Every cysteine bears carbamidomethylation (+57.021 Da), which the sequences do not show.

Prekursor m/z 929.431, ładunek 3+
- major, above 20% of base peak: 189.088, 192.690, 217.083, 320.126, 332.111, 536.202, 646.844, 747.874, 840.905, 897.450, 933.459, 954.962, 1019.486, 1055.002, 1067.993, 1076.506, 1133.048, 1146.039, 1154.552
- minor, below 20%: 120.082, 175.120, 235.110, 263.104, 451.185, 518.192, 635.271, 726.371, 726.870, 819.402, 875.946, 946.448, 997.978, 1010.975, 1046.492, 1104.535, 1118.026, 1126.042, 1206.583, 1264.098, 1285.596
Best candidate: SEDFGVNEDLADSDAR(cit)ALYEAGERR [0.95]
Bonds covered: 12 of 24; Source protein: Annexin A1 (ANXA1, P04083); Location: 189-213; Taxon: Homo sapiens
Matched peaks: 120.082 [Imm-F]; 175.120 [y1]; 189.088 [a2]; 217.083 [b2]; 235.110 [DF-CO internal]; 263.104 [DF internal]; 320.126 [DFG internal]; 332.111 [b3]; 518.192 [b5-H2O]; 536.202 [b5]; 635.271 [b6]; 646.844 [y11(2+)]; 747.874 [y13(2+)]; 840.905 [y15(2+)]; 897.450 [y16(2+)]; 946.448 [y17-NH3(2+)]; 954.962 [y17(2+)]; 1010.975 [y18-NH3(2+)]; 1019.486 [y18(2+)]; 1067.993 [y19-NH3(2+)]; 1076.506 [y19(2+)]; 1126.042 [y20(2+)]; 1146.039 [y21-NH3(2+)]; 1154.552 [y21(2+)]; 1285.596 [y23(2+)]

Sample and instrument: Source organism: Homo sapiens. Recorded for this sample: material: saliva; clinical group: healthy; fraction: 2. The peptides result from digestion with trypsin. Ions fragmented via HCD.